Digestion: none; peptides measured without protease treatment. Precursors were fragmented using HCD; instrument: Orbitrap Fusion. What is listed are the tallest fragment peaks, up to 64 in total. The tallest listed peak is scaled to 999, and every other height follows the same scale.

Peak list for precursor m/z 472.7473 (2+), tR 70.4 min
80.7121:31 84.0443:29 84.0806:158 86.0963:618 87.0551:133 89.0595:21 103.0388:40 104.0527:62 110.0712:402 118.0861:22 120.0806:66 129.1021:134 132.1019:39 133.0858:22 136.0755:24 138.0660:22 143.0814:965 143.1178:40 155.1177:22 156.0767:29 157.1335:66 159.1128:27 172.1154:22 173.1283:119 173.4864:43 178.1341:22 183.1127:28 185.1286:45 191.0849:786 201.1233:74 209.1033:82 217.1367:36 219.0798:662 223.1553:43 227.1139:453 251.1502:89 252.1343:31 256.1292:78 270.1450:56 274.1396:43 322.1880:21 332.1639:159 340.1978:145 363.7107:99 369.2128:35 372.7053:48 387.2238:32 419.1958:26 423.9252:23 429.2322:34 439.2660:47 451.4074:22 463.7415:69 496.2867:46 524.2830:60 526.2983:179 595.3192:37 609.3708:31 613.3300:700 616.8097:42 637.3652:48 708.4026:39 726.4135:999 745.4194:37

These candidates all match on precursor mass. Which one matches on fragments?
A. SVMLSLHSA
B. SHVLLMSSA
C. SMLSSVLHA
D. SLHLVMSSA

Option C.

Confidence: confident, 99%
Assigned peaks:
86.0963  L/I immonium
104.0527  M immonium
110.0712  H immonium
173.1283  int LS-CO
183.1127  int LS-H2O
191.0849  a2
201.1233  int LS
209.1033  y2-H2O
219.0798  b2
223.1553  int LH-CO
227.1139  y2
251.1502  int LH
256.1292  int SSV-H2O
274.1396  int SSV
322.1880  y3-H2O
332.1639  b3
340.1978  y3
363.7107  y7++
387.2238  int LSSV
419.1958  b4
429.2322  y8++
439.2660  y4
463.7415  prec-H2O++
526.2983  y5
595.3192  y6-H2O
613.3300  y6
708.4026  y7-H2O
726.4135  y7